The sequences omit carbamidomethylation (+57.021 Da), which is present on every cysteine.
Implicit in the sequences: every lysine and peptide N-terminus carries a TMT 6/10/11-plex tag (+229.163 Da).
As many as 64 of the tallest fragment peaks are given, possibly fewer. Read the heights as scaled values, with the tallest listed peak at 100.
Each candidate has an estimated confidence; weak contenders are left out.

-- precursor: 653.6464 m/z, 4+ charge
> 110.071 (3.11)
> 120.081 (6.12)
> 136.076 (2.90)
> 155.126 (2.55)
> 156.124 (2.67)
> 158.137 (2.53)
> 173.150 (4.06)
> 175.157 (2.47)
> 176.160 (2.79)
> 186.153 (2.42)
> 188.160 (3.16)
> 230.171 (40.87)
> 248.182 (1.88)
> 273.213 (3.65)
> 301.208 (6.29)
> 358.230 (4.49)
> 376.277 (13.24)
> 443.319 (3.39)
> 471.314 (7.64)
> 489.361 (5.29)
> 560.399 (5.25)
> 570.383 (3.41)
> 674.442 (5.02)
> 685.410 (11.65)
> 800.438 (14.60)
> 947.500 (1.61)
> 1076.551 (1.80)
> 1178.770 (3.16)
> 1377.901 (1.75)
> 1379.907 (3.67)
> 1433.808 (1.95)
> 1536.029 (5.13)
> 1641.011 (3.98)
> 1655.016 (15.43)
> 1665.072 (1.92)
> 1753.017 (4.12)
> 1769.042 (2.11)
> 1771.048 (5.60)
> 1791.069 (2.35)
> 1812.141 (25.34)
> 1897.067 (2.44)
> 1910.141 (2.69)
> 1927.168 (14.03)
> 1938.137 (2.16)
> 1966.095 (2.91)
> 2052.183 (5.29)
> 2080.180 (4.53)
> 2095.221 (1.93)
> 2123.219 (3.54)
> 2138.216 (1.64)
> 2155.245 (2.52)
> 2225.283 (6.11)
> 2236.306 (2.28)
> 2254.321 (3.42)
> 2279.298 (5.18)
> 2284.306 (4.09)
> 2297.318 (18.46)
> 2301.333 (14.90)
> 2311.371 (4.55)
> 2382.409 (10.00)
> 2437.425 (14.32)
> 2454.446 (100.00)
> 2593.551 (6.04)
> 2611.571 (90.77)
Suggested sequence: AGLVDDFEKKFNALK [very high, 99%]
Modified residues: only the fixed ones; Calculated monoisotopic mass: 2610.5556 Da; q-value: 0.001; Protein's organism: Homo sapiens; Precursor neutral mass: 2610.556 Da; Residues whose order the peaks leave open: none
Assigned peaks:
120.08 → imm(F)
230.17 → intact tag
273.21 → a1
301.21 → b1
358.23 → b2
376.28 → y1
443.32 → a3
471.31 → b3
489.36 → y2
560.40 → y3
570.38 → b4
674.44 → y4
685.41 → b5
800.44 → b6
947.50 → b7
1076.55 → b8
1178.77 → y6
1433.81 → b9
1536.03 → y7
1665.07 → y8
1791.07 → b10
1812.14 → y9
1910.14 → y10-NH3
1927.17 → y10
1938.14 → b11
2052.18 → b12
2095.22 → a13
2123.22 → b13
2236.31 → b14
2311.37 → y14
2611.57 → precursor

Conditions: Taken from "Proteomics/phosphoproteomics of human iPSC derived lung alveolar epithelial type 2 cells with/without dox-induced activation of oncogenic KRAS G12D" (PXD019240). The origin of the sample is Homo sapiens. Experimental condition: strain: iPSC line with NKX2-1 GFP and SFTPC tdTomato reporters; material: iPSC-derived alveolar epithelial type 2 cells; genotype: doxycycline-inducible KRAS G12D in AAVS1; extract: whole proteome; tmt mix: doxycycline vs vehicle. Proteins were subjected to digestion with trypsin. Instrument: Q Exactive HF-X. Fragment peaks have been charge-reduced to 1+ wherever their charge could be determined.